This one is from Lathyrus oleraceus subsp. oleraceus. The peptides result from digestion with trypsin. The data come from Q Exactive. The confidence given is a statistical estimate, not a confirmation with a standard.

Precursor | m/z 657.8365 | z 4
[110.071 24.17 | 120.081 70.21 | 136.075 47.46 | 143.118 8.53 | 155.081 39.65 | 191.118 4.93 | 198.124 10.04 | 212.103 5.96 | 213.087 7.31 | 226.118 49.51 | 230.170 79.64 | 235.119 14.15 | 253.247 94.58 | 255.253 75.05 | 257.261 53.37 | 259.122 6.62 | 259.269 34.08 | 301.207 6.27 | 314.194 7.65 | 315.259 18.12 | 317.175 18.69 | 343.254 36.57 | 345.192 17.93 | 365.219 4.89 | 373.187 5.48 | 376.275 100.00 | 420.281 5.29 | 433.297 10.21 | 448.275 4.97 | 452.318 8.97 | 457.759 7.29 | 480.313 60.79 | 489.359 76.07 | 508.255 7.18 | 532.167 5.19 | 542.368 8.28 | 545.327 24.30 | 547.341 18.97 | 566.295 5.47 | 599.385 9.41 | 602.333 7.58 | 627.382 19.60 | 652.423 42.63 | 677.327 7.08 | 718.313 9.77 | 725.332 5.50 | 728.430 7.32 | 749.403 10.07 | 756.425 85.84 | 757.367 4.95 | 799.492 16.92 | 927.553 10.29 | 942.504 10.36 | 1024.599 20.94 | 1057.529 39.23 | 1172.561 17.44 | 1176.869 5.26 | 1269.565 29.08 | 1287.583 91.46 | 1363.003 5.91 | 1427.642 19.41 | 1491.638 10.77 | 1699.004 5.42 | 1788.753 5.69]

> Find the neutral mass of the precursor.
With 1.00728 as the proton mass, (m/z − 1.00728) × 4 = 2627.317 Da.

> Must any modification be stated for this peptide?
Yes, it has a TMT 6/10/11-plex tag on the N-terminus, oxidation on M9 and a TMT 6/10/11-plex tag on K18.

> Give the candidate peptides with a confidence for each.
[TMT6plex]-IHFEWDDDM[Oxidation]GIPGAFYIK[TMT6plex]
Confidence: confident

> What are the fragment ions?
- y1, 376.275
- y2, 489.359
- y3, 652.423
- y4, 799.492
- y6, 927.553
- y7, 1024.599
- b1, 343.254
- b2, 480.313
- b3, 627.382
- b3 2+, 314.194
- b4, 756.425
- b5, 942.504
- b6, 1057.529
- b7, 1172.561
- b8, 1287.583
- b10, 1491.638
- b8-H2O, 1269.565
- b10-CH4SO, 1427.642
- a1, 315.259
- a2, 452.318
- a3, 599.385
- a4, 728.430
- internal PG, 155.081
- internal PGA, 226.118
- internal PGAF, 373.187
- internal WDDD, 532.167
- immonium H, 110.071
- immonium F, 120.081
- immonium Y, 136.075
- whole tag, 230.170